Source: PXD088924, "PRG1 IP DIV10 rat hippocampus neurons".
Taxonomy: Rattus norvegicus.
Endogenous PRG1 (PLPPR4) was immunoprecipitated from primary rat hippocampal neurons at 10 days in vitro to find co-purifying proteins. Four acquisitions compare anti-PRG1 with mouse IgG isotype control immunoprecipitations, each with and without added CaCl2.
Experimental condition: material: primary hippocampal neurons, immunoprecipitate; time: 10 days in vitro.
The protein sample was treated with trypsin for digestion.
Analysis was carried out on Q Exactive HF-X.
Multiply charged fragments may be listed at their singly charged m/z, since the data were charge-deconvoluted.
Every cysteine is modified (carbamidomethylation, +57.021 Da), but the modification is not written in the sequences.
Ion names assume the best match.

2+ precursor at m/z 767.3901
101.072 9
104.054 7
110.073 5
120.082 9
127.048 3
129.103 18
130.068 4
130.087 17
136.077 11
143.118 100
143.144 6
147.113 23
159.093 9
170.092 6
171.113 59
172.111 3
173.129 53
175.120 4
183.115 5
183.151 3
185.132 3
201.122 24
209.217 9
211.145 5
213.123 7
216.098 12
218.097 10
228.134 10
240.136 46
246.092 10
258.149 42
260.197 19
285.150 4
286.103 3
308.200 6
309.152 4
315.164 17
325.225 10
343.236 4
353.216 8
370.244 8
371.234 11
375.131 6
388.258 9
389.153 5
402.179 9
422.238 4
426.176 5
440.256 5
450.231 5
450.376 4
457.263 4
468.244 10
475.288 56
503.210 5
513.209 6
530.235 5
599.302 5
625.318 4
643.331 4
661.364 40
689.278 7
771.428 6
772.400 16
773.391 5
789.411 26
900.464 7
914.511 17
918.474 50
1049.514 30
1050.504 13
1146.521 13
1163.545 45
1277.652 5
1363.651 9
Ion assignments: {"101.072": "Q immonium", "104.054": "M immonium", "129.103": "y1-H2O", "130.087": "y1-NH3", "143.118": "a2", "147.113": "y1", "159.093": "W immonium", "171.113": "b2", "173.129": "int. IS-CO", "183.115": "int. IS-H2O", "201.122": "int. IS", "216.098": "int. SQ", "218.097": "int. NM-CO", "228.134": "int. LN", "240.136": "b3-H2O", "246.092": "int. NM", "258.149": "b3", "260.197": "y2", "315.164": "int. SLN", "343.236": "a4", "353.216": "b4-H2O", "370.244": "y3-H2O", "371.234": "b4", "375.131": "int. NME", "388.258": "y3", "402.179": "int. QWS", "468.244": "b5-NH3", "475.288": "y4", "530.235": "int. QWSQ", "661.364": "y5", "771.428": "y6-H2O", "772.400": "y6-NH3", "789.411": "y6", "900.464": "y7-H2O", "918.474": "y7", "1049.514": "y8", "1146.521": "b10", "1163.545": "y9", "1363.651": "y11"}
Best match: GISLNMEQWSQLK
Confidence: almost certain, 99%
Modifications: none; Intensity explained: 80%; Bond coverage: 11 of 12; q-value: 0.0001; Precursor neutral mass: 1532.766 Da